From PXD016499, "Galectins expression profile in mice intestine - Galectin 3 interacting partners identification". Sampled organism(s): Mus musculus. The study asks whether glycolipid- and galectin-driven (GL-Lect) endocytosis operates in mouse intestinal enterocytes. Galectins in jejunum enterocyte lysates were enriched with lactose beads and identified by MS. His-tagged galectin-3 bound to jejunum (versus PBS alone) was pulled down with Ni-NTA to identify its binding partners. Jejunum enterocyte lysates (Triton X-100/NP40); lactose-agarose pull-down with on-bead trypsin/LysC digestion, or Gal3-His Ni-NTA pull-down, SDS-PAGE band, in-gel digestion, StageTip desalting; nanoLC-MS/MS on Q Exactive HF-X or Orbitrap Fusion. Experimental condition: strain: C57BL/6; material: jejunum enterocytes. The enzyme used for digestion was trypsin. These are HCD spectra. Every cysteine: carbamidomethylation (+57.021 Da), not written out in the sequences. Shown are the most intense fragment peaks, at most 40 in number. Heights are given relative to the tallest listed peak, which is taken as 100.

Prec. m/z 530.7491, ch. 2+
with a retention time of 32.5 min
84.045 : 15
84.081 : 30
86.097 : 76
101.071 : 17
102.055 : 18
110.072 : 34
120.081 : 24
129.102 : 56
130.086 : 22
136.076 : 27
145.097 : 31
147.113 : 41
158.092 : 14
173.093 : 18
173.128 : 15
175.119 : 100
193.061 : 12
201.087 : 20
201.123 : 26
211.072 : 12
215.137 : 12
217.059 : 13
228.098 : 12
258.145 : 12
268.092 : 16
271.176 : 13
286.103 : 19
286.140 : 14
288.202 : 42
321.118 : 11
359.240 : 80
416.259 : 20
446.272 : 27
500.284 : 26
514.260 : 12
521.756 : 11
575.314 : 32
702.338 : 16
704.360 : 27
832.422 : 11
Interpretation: (+42.01)-EGGAEESAIR (80%)
Neutral mass: 1059.484 Da
Marked peaks:
175.119,y1
288.202,y2
359.240,y3
446.272,y4
575.314,y5
704.360,y6
832.422,y8
286.103,b3
158.092,y1-NH3
271.176,y2-NH3
211.072,b2-H2O
268.092,b3-H2O
201.087,a2
84.045,Imm-E-H2O
86.097,Imm-L/I
102.055,Imm-E